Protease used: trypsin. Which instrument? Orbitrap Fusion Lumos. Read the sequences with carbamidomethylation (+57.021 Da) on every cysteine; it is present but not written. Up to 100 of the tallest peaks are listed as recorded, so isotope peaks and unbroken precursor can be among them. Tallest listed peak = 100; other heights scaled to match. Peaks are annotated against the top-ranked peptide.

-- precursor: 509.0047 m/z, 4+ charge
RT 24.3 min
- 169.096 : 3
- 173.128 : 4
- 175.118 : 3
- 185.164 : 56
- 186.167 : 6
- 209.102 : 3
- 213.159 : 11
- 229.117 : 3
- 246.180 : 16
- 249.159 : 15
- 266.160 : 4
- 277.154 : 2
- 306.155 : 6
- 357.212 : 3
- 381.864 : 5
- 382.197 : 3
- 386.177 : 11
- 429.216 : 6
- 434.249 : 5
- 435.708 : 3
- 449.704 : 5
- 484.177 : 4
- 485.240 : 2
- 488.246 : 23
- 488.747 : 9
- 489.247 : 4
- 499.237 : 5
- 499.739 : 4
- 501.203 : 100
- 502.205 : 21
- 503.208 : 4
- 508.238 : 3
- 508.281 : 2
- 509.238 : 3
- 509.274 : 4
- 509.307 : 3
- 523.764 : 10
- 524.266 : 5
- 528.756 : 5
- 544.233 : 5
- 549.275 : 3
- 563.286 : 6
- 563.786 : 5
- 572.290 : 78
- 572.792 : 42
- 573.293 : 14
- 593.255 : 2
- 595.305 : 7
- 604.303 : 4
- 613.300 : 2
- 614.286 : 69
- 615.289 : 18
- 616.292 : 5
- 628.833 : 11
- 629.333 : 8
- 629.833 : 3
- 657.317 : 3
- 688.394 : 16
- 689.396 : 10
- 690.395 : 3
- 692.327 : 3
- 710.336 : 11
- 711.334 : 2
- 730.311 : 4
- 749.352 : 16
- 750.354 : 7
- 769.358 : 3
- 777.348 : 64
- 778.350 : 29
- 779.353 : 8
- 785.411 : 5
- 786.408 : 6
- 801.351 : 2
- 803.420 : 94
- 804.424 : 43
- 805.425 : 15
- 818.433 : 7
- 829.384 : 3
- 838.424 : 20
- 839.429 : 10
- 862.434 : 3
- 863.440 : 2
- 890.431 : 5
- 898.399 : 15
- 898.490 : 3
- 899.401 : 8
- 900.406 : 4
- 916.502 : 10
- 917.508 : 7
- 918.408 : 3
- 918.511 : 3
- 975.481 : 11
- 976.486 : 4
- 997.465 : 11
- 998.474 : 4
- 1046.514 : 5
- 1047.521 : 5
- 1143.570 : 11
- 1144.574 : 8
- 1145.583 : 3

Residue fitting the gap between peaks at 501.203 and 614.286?
Gap 113.083: leucine or isoleucine (L/I), residue mass 113.084.

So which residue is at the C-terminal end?
Lysine, i.e. K.

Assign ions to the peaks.
y2 +VK (246.180); y5 +GYE (595.305); y6 +D (710.336); y7 +K (838.424); y8 +H (975.481); y8²⁺ (488.246); y9 +A (1046.514); y9²⁺ (523.764); y10 +P (1143.570); y10²⁺ (572.290); y10³⁺ (381.864); y11²⁺ +I (628.833); b3 +RND (386.177); b4 +D (501.203); b5 +I (614.286); b6 +Y (777.348); b7 +I (890.431); y3-H2O (357.212); y6-H2O (692.327); y10-H2O²⁺ (563.286); b4-NH3 (484.177); b8-H2O²⁺ (485.240); a6 (749.352); a7 (862.434); internal PA (169.096); internal AH (209.102); internal DI (229.117); internal IY-CO (249.159); internal HK (266.160); internal IY (277.154); internal PAH (306.155); internal PAHK (434.249); internal PAHKD (549.275); y10³⁺ 13C (382.197); y8²⁺ 13C (488.747); y8²⁺ 13C2 (489.247); b4 13C (502.205); b4 13C2 (503.208); y9²⁺ 13C (524.266); y10-H2O²⁺ 13C (563.786); y10²⁺ 13C (572.792); y10²⁺ 13C2 (573.293); b5 13C (615.289); b5 13C2 (616.292); y11²⁺ 13C (629.333); y11²⁺ 13C2 (629.833); y6 13C (711.334); a6 13C (750.354); b6 13C (778.350); b6 13C2 (779.353); y7 13C (839.429); a7 13C (863.440); y8 13C (976.486); y9 13C (1047.521); y10 13C (1144.574); y10 13C2 (1145.583)

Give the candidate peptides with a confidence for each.
RNDDIYIPAHKDGYEVK
Assignment confidence: confident, 99%

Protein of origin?
UDP-N-acetylglucosamine 1-carboxyvinyltransferase (murA, A5FNP8), residues 285 to 301.

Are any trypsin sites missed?
Number missed: 2, directly after R1 and K11.